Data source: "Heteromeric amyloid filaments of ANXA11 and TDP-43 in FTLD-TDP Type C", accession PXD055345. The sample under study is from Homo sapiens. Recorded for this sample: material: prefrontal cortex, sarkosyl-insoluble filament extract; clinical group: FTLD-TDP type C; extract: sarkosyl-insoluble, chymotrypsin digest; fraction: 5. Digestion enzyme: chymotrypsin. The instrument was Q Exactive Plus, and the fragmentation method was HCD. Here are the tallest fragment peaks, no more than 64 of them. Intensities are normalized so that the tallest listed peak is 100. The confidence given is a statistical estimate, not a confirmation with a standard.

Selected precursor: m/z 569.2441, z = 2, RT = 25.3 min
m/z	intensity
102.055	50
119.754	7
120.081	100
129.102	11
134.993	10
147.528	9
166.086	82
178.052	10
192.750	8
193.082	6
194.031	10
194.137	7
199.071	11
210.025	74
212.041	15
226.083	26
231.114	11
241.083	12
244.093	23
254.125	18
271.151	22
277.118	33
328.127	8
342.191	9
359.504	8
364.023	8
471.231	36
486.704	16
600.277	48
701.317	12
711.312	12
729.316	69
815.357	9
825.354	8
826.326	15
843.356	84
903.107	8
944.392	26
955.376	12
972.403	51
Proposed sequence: NRAEEENEF (0.99)
PTMs: none | Molecular formula: C46H68N14O20 | Mass error: +0.2 ppm | Cleavages seen: 7 of 8 | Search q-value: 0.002 | From protein: Spartin (SPART, Q8N0X7) | Protein positions: 340-348 | Neutral mass: 1136.474 Da | Stretches of unproven order: N1-R2
Identified fragments:
166.086 y1
271.151 b2
342.191 b3
471.231 b4
600.277 b5
729.316 b6
843.356 b7
972.403 b8
486.704 b8²⁺
277.118 y2-H2O
254.125 b2-NH3
711.312 b6-H2O
825.354 b7-H2O
826.326 b7-NH3
955.376 b8-NH3
701.317 a6
226.083 int EN-H2O
244.093 int EN
102.055 E immonium
120.081 F immonium